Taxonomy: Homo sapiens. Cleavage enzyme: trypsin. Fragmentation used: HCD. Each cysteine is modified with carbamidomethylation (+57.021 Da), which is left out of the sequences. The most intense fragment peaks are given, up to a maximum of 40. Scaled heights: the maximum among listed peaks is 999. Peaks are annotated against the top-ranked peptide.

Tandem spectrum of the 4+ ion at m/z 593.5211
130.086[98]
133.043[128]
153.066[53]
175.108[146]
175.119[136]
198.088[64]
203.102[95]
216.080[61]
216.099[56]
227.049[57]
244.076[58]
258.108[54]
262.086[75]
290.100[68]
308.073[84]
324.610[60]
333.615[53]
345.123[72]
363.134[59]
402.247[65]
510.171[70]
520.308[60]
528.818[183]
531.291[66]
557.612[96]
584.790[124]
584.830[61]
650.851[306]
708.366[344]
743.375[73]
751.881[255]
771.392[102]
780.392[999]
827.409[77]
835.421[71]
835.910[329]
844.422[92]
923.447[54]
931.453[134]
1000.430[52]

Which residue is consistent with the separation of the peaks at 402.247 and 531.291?
The two peaks differ by 129.044; this matches glutamate (E), residue mass 129.043.

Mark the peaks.
780.39 y13^2, 708.37 y11^2, 835.91 y14-17^2, 650.85 y10^2, 751.88 y12^2, 528.82 y8^2, 175.11 a2, 175.12 y1, 931.45 y16^2, 133.04 imm C(cam), 771.39 y13-18^2, 203.10 b2, 844.42 y14^2, 308.07 int CM(ox), 262.09 int TC, 743.38 y12-17^2, 345.12 b3-18, 835.42 y14-18^2, 510.17 b4, 531.29 y4, 402.25 y3, 198.09 int SQ-18, 584.83 y9-17^2, 520.31 y8-17^2, 363.13 b3, 244.08 int TC-18, 216.10 int SQ, 258.11 int EQ

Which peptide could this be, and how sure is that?
* TTCM(ox)SSQGSDDEQIKRENIR	very high